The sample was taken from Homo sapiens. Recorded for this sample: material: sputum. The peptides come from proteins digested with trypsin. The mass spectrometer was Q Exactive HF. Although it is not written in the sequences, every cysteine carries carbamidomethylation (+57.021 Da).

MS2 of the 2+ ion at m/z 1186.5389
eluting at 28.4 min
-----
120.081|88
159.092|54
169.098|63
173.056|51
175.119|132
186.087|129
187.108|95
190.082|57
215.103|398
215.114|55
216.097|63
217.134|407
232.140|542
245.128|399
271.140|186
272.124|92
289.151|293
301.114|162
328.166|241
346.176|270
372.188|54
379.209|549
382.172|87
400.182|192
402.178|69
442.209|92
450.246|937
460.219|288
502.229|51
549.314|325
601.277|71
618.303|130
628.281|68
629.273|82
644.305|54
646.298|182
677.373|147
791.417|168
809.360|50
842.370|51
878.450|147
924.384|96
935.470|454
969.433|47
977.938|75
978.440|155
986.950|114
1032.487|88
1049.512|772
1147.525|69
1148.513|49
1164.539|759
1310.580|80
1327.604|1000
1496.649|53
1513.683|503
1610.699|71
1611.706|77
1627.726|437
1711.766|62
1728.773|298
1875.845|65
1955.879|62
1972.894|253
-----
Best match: VDGQPFTNWYDNGSNQVAFGR
Estimated probability: 99%
Close rivals: -
Mods: none
Molecular formula: C105H146N30O34
Monoisotopic mass: 2371.0618 Da
Share of listed intensity explained: 89%
Backbone bonds with an ion: 19 of 20
Termini: one end was not made by the enzyme
Fragment matches:
-----
120.081|88 <imm. F>
159.092|54 <imm. W>
169.098|63 <n/a>
173.056|51 <internal DG>
175.119|132 <y1>
186.087|129 <internal GQ>
187.108|95 <a2>
190.082|57 <n/a>
215.103|398 <b2>
215.114|55 <y2-NH3>
216.097|63 <internal TN>
217.134|407 <internal PF-CO>
232.140|542 <y2>
245.128|399 <internal PF>
271.140|186 <n/a>
272.124|92 <b3>
289.151|293 <n/a>
301.114|162 <internal DGQ>
328.166|241 <internal PFT-H2O>
346.176|270 <internal PFT>
372.188|54 <a4>
379.209|549 <y3>
382.172|87 <b4-H2O>
400.182|192 <b4>
402.178|69 <internal TNW>
442.209|92 <n/a>
450.246|937 <y4>
460.219|288 <internal PFTN>
502.229|51 <n/a>
549.314|325 <y5>
601.277|71 <n/a>
618.303|130 <n/a>
628.281|68 <n/a>
629.273|82 <n/a>
644.305|54 <b6>
646.298|182 <internal PFTNW>
677.373|147 <y6>
791.417|168 <y7>
809.360|50 <internal PFTNWY>
842.370|51 <b8-NH3>
878.450|147 <y8>
924.384|96 <n/a>
935.470|454 <y9>
969.433|47 <n/a>
977.938|75 <y17-H2O²⁺>
978.440|155 <y17-NH3²⁺>
986.950|114 <y17²⁺>
1032.487|88 <y10-NH3>
1049.512|772 <y10>
1147.525|69 <n/a>
1148.513|49 <n/a>
1164.539|759 <y11>
1310.580|80 <y12-NH3>
1327.604|1000 <y12>
1496.649|53 <y13-NH3>
1513.683|503 <y13>
1610.699|71 <y14-NH3>
1611.706|77 <y14-NH3+i>
1627.726|437 <y14>
1711.766|62 <n/a>
1728.773|298 <y15>
1875.845|65 <y16>
1955.879|62 <y17-NH3>
1972.894|253 <y17>
-----